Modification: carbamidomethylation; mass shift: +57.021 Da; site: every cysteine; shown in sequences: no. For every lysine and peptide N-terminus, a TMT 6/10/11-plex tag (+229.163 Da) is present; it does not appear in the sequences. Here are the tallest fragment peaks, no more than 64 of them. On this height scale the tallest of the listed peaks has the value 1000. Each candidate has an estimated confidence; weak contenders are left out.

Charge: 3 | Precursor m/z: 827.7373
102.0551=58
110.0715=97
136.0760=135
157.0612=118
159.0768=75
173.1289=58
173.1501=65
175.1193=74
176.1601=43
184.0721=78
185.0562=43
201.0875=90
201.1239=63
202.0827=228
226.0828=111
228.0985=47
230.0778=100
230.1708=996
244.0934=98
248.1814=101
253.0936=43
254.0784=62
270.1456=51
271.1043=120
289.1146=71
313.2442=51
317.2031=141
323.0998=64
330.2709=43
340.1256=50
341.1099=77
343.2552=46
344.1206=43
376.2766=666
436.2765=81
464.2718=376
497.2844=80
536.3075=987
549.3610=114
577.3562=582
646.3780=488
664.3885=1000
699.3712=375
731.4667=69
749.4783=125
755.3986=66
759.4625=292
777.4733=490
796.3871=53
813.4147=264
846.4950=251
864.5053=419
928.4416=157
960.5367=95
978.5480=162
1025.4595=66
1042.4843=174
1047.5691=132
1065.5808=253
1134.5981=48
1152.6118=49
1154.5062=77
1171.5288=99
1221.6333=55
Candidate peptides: {"SFISISNSSSAENDNYCK": "99%"}
PTMs: only the fixed ones | Precursor mass error: +0.2 ppm | Share of listed intensity explained: 89% | Bond coverage: 16 of 17 | Protein: Endoribonuclease Dicer (DICER1, Q9UPY3) | Neutral mass: 2480.190 Da
Matched peaks: 102.0551 immonium E; 136.0760 immonium Y; 159.0768 SA internal; 173.1289 IS-CO internal; 184.0721 SN-H2O internal; 201.0875 AE internal; 201.1239 IS internal; 202.0827 SN internal; 226.0828 EN-H2O internal; 230.0778 ND internal; 230.1708 whole tag; 244.0934 EN internal; 271.1043 SNS-H2O internal; 289.1146 SNS internal; 317.2031 b1; 344.1206 NDN internal; 376.2766 y1; 436.2765 a2; 464.2718 b2; 536.3075 y2; 549.3610 a3; 577.3562 b3; 646.3780 b4-H2O; 664.3885 b4; 699.3712 y3; 749.4783 a5; 759.4625 b5-H2O; 777.4733 b5; 796.3871 y4-NH3; 813.4147 y4; 846.4950 b6-H2O; 864.5053 b6; 928.4416 y5; 960.5367 b7-H2O; 978.5480 b7; 1025.4595 y6-NH3; 1042.4843 y6; 1047.5691 b8-H2O; 1065.5808 b8; 1134.5981 b9-H2O; 1152.6118 b9; 1154.5062 y7-NH3; 1171.5288 y7; 1221.6333 b10-H2O

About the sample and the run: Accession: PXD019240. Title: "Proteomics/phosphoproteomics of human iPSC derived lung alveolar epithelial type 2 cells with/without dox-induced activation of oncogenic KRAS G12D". The origin of the sample is Homo sapiens. Recorded for this sample: strain: iPSC line with NKX2-1 GFP and SFTPC tdTomato reporters; material: iPSC-derived alveolar epithelial type 2 cells; genotype: doxycycline-inducible KRAS G12D in AAVS1; extract: whole proteome; tmt mix: doxycycline vs vehicle. The proteins were cleaved with trypsin. Spectrometer: Q Exactive HF-X. Processing: isotope clusters collapsed and converted to charge 1; other peaks left as measured.